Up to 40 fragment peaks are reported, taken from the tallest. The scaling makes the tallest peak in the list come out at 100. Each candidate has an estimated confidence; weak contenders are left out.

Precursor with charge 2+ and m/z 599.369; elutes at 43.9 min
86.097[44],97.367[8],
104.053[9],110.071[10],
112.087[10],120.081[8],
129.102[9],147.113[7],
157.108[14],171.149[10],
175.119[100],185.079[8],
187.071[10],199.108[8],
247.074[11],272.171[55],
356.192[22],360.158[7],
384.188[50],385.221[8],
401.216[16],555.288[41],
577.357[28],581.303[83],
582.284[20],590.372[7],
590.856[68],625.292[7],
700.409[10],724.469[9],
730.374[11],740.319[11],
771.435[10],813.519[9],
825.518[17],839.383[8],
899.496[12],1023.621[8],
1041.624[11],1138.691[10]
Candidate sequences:
  RVEILITPTR (99%)
Chemical formula: C53H96N16O15
Theoretical neutral mass: 1196.7241 Da
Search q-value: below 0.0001
Explained peaks:
86.097: imm L/I
112.087: imm R-NH3
157.108: y1-H2O
175.119: y1
356.192: y3-NH3
385.221: b3
590.372: parent-H2O++
590.856: parent-NH3++
724.469: b6
813.519: y7
825.518: b7
1023.621: b9
1041.624: y9
Another precursor seems to contribute: MDLVDYSAER (2+), giving b2 247.074, b3 360.158, y5 625.292, y6 740.319, y7 839.383

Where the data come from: The origin of the sample is Paracoccus denitrificans SD1. enzyme=trypsin. Instrument used: Orbitrap Exploris 480. Fragmentation used: HCD.